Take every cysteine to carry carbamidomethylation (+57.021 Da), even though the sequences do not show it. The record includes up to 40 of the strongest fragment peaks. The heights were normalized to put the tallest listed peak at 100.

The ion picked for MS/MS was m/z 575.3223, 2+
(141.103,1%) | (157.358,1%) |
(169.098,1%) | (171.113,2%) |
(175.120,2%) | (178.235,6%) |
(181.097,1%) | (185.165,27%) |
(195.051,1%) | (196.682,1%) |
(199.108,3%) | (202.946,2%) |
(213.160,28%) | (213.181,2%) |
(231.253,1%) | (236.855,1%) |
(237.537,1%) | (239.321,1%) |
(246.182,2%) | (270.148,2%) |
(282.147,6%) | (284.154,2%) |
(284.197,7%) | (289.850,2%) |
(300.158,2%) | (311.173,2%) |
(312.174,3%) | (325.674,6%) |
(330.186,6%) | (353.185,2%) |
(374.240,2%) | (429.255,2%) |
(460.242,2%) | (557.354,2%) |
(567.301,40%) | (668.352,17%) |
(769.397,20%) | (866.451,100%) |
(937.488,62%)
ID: LVAPTTPGTHR
Match confidence: very high
Modifications: none
Precursor mass error: -0.1 ppm
Intensity explained: 89%
Bonds covered: 6 of 10
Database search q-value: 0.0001
Labelled peaks: 866.451: y8+, 937.488: y9+, 567.301: y5+, 213.160: b2+, 185.165: a2+, 769.397: y7+, 668.352: y6+, 284.197: b3+, 282.147: internal PTT-H2O, 325.674: y6-H2O++, 199.108: internal PT, 284.154: y5++, 460.242: y9-H2O++, 171.113: internal VA, 300.158: internal PTT, 270.148: internal APT, 175.120: y1+, 181.097: internal PT-H2O, 141.103: internal AP-CO, 169.098: internal AP

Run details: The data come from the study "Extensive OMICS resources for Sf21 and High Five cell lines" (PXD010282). Organisms in this study: Spodoptera frugiperda and Trichoplusia ni. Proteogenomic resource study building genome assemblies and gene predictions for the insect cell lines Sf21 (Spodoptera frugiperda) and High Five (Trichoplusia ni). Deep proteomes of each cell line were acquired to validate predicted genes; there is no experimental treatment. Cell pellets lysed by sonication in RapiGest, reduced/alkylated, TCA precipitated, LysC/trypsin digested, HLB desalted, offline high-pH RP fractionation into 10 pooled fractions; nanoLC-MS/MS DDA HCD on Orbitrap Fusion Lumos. Sample details: strain: High Five; material: cells; extract: tryptic peptides, high pH reversed-phase prefractionated; method: MaxQuant Andromeda peak list, HCD FTMS. Cleavage enzyme: trypsin. These are deconvoluted peaks, so an ion of higher charge, the precursor included, can appear at its 1+ m/z.